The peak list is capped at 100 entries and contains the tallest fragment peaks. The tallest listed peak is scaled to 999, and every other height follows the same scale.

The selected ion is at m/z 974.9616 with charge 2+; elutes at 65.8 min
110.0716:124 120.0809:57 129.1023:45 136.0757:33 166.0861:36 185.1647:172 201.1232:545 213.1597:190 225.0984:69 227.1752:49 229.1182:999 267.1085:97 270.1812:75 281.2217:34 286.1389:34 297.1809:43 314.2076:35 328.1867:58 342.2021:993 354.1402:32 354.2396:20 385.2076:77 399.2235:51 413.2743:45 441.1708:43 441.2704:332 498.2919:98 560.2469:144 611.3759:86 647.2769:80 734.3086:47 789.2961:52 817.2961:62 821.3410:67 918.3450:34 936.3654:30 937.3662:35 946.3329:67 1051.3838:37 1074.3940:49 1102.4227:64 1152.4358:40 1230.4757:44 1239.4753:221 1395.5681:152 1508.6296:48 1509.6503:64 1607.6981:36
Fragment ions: b2 at 229.12, b3 at 342.20, a2 at 201.12, b4 at 441.27, y11 at 1239.48, internal IV at 213.16, internal IV-CO at 185.16, y13 at 1395.57, y4 at 560.25, imm. H at 110.07, internal HE at 267.11, b6 at 611.38, y5 at 647.28, internal VLG at 270.18, internal SH at 225.10, y7 at 821.34, imm. F at 120.08, internal II at 227.18, y6 at 734.31, a4 at 413.27, internal SSHE at 441.17, y10 at 1152.44, y1 at 166.09, a3 at 314.21, y8 13C at 937.37, internal SHE at 354.14, y8 at 936.37
Candidate: DIIVLGVSTDDSSSHEQF
Confidence: very strong
Calculated monoisotopic mass: 1947.9062 Da; Mass error: +1.3 ppm; Intensity explained: 82%; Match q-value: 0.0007; Protein match: thioredoxin-dependent peroxiredoxin (Synpcc7942_2180, Q31L59); Location: 63-80; Protein's organism: Synechococcus elongatus; Measured neutral mass: 1947.909 Da; Specificity: one end was not made by the enzyme; Order taken from the database: D1-I2, T9-D10, H15-Q17

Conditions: In terms of species, the sample is from Synechococcus elongatus PCC 7942 = FACHB-805. Experimental condition: strain: PCC 7942; material: isolated thylakoid membranes; genotype: wild type; medium: BG11; treatment: growth light (40 µmol photons m-2 s-1); time: 14 days. Cleavage enzyme: trypsin. Data acquired on Q Exactive.